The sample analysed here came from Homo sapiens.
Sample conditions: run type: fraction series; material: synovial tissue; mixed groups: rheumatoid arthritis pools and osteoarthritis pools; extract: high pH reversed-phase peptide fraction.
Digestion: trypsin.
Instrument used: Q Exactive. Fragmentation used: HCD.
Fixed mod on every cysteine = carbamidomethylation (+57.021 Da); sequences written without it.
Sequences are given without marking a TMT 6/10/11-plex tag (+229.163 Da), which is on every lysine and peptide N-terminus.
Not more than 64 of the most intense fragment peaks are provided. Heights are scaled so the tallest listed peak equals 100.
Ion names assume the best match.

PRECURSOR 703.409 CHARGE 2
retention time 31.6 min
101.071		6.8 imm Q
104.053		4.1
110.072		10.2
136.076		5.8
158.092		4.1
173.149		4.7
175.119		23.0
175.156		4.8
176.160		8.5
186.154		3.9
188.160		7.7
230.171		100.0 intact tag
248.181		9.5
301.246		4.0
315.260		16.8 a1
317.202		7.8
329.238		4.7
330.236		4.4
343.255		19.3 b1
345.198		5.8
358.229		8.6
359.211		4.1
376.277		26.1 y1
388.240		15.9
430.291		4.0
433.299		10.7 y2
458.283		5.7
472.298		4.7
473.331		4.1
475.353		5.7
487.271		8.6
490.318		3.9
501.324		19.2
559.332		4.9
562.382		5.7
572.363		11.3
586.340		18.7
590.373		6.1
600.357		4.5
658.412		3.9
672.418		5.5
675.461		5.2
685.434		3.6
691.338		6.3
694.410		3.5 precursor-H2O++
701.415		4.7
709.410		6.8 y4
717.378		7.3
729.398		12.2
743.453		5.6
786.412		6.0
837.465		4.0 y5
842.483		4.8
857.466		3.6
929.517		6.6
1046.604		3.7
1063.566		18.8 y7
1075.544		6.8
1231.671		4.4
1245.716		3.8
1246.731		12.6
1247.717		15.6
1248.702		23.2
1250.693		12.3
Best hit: LPEQFEGK (prob. 0.98)
Mods: only the fixed ones | Chemical formula: C59[13C]8H106N12[15N]2O18 | Calculated monoisotopic mass: 1404.8019 Da | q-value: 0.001 | Protein: Laminin subunit alpha-2 (LAMA2, P24043) | Protein positions: 1237-1244 | Organism: Homo sapiens | Precursor neutral mass: 1404.803 Da | Order not fixed by the main ion series: P2-E3, F5-E6